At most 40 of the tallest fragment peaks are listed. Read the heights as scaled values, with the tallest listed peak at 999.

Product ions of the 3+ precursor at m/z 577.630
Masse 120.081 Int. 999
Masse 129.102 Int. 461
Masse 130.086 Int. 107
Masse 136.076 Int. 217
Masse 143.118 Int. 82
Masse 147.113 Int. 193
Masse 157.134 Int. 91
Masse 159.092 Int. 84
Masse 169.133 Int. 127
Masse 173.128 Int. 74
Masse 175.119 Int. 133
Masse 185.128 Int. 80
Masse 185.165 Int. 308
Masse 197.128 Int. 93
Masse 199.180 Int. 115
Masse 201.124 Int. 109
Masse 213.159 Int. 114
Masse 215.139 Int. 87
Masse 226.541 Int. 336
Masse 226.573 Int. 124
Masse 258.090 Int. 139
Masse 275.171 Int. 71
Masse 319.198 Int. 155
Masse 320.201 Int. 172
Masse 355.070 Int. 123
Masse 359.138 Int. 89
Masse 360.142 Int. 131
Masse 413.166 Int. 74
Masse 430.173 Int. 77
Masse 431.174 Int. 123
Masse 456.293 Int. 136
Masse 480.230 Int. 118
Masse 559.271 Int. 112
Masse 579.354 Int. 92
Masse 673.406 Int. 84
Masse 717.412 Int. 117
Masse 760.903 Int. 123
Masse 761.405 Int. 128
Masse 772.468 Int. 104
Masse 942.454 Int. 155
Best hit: DKFSFQNFSELLQK
Probability: 60%
Measured neutral mass: 1729.868 Da
Fragment assignments: 120.081 (immonium F), 129.102 (y1-H2O), 147.113 (y1), 717.412 (y6), 130.086 (y1-NH3), 275.171 (y2)

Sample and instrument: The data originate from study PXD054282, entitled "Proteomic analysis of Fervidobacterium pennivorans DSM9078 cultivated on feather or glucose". Organism(s): Fervidobacterium pennivorans DSM 9078. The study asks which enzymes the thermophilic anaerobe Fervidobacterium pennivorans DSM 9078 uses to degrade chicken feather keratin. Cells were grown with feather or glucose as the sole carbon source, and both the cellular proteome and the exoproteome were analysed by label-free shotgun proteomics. Conditions of this sample: strain: DSM 9078; genome: CP003260. Cleaved with trypsin. Mass spectrometer used: Orbitrap Exploris 480.